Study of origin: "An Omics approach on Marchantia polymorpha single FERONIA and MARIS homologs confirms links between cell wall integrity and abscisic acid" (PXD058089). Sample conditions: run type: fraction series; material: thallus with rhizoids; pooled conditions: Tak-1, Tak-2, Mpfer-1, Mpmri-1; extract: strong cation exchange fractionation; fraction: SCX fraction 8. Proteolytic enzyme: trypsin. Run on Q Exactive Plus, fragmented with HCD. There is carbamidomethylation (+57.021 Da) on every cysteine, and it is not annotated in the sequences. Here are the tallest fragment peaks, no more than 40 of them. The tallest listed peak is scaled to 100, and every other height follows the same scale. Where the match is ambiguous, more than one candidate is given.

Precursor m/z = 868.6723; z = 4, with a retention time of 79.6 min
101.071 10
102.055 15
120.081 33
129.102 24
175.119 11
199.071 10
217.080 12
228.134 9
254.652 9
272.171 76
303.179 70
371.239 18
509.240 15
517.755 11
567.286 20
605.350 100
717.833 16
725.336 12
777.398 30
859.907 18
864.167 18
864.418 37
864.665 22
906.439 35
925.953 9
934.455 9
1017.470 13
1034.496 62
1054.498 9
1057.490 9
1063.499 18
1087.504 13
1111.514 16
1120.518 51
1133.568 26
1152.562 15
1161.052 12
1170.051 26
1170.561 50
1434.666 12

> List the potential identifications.
ESFSLENHIIKPEDLDEENVVQEGDPHVPR (0.99)

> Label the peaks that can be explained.
- 175.12: y1
- 272.17: y2
- 371.24: y3
- 254.65: y4++
- 605.35: y5
- 303.18: y5++
- 777.40: y7
- 906.44: y8
- 1034.50: y9
- 517.76: y9++
- 1133.57: y10
- 567.29: y10++
- 1087.50: y19++
- 725.34: y19+++
- 217.08: b2
- 1057.49: b9
- 934.46: b16++
- 1063.50: b18++
- 1120.52: b19++
- 1170.05: b20++
- 1017.47: y9-NH3
- 509.24: y9-NH3++
- 199.07: b2-H2O
- 1152.56: b10-H2O
- 1054.50: b18-H2O++
- 1111.51: b19-H2O++
- 1161.05: b20-H2O++
- 102.06: a1
- 864.17: parent-H2O++++
- 864.42: parent-NH3++++
- 228.13: int. VQ
- 101.07: imm Q
- 120.08: imm F
- 864.67: parent-NH3++++ 13C
- 1170.56: b20++ 13C

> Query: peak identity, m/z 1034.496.
That's y9 at m/z 1034.496, in other words the last 9 residues (QEGDPHVPR), charge 1+.

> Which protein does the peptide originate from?
S1 motif domain-containing protein (AXG93_2997s1190, A0A176VSC3), residues 233 to 262.

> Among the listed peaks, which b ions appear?
b2, b9, b16, b18, b19 and b20.

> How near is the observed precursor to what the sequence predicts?
The error is +0.3 ppm relative to the theoretical m/z of 868.6720.